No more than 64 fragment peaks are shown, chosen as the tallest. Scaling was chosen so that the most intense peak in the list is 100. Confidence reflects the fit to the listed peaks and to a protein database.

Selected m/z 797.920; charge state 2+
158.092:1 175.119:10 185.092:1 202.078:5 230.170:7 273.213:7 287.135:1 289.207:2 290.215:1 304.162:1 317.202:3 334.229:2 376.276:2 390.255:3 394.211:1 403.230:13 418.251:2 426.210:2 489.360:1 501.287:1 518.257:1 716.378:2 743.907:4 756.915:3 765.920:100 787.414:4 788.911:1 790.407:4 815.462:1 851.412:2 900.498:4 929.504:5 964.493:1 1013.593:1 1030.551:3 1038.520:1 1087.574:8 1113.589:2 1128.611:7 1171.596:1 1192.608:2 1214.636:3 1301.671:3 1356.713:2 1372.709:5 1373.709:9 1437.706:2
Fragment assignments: y1 (175.119); y2 (304.162); y3 (403.230); y4 (518.257); y7 (815.462); y8 (929.504); y9 (1030.551); b1 (317.202); b2 (418.251); b6 (851.412); b7 (964.493); b9 (1192.608); y1-NH3 (158.092); y2-NH3 (287.135); y10-CH4SO (1113.589); y11-CH4SO (1214.636); b3-CH4SO (501.287); b5-CH4SO (716.378); b6-CH4SO (787.414); b7-CH4SO (900.498); b9-CH4SO (1128.611); b11-CH4SO (1356.713); a1 (289.207); a2 (390.255); prec-CH4SO++ (765.920); prec-H2O++ (788.911); intact tag (230.170)
Candidate sequences:
1. (tmt)-STM(ox)TNALLDVER [99%]
Modifications: a TMT 6/10/11-plex tag on the N-terminus and oxidation on M3
Molecular formula: C63[13C]4H116N17[15N]O24S
Cleavages seen: 11 of 11
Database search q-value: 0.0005
Neutral mass: 1593.825 Da
Residues the ladder does not order: none

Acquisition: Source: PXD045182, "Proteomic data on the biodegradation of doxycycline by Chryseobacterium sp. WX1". Organism of origin: Chryseobacterium sp. P567. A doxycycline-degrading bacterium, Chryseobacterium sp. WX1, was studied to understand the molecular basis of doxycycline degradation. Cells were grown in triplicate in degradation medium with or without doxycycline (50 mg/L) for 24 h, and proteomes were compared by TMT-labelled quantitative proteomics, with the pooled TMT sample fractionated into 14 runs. Sample details: strain: WX1; material: cells; time: 24 h; medium: doxycycline degradation medium. Enzyme used for proteolysis: trypsin. Acquired on Orbitrap Exploris 480 with HCD.